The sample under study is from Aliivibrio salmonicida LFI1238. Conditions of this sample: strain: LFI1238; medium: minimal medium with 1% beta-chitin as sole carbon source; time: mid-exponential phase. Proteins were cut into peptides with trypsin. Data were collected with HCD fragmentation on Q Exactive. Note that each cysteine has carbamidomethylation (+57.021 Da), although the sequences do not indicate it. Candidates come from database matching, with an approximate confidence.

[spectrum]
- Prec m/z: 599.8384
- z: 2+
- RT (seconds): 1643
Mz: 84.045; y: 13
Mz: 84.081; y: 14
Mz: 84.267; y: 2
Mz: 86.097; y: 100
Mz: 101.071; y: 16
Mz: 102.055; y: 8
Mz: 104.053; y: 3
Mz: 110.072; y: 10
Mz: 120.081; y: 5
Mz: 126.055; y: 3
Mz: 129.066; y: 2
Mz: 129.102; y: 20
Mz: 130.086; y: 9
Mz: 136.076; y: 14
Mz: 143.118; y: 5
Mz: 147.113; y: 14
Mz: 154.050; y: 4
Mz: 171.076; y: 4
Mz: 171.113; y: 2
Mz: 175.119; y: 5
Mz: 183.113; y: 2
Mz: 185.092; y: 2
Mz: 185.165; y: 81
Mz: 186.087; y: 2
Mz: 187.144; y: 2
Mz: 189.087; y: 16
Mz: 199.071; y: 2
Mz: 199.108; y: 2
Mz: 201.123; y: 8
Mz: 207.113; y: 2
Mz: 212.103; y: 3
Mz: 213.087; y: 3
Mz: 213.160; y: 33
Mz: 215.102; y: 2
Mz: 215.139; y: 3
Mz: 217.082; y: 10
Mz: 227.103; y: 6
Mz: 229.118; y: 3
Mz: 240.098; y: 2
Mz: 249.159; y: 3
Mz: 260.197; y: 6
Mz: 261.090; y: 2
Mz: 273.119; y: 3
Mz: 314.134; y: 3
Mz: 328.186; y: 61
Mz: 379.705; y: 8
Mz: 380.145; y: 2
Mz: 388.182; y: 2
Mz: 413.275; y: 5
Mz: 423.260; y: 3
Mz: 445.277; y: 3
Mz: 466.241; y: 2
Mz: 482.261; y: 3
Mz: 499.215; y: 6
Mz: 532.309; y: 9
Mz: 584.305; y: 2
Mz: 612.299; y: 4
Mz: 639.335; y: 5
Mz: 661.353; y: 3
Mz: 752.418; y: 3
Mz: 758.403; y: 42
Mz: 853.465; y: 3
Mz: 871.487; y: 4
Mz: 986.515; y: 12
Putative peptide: LVDLPESGQLK
Match confidence: 0.99
Other candidates: nothing close
Formula: C53H91N13O18
Bonds covered: 8 of 10
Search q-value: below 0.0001
From protein: DNA-directed RNA polymerase subunit beta (rpoB, B6ENR3)
Location: 1200-1210
Organism: Aliivibrio salmonicida
Order taken from the database: L1-V2, G8-Q9
Peak assignments:
86.097	immonium L/I
185.165	a2
328.186	b3
758.403	y7
213.160	b2
129.102	y1-H2O
189.087	internal ES-CO
101.071	immonium Q
147.113	y1
84.081	immonium K-NH3
84.045	immonium E-H2O
986.515	y9
217.082	internal ES
532.309	y5
130.086	y1-NH3
102.055	immonium E
379.705	y7^2
201.123	internal DL-CO
499.215	internal PESGQ
260.197	y2
227.103	internal PE
871.487	y8
612.299	internal PESGQL
229.118	internal DL
445.277	y4
273.119	internal SGQ
423.260	b4-H2O
661.353	y6
314.134	internal PES
199.108	internal PE-CO
215.102	internal VD
199.071	internal ES-H2O
186.087	internal GQ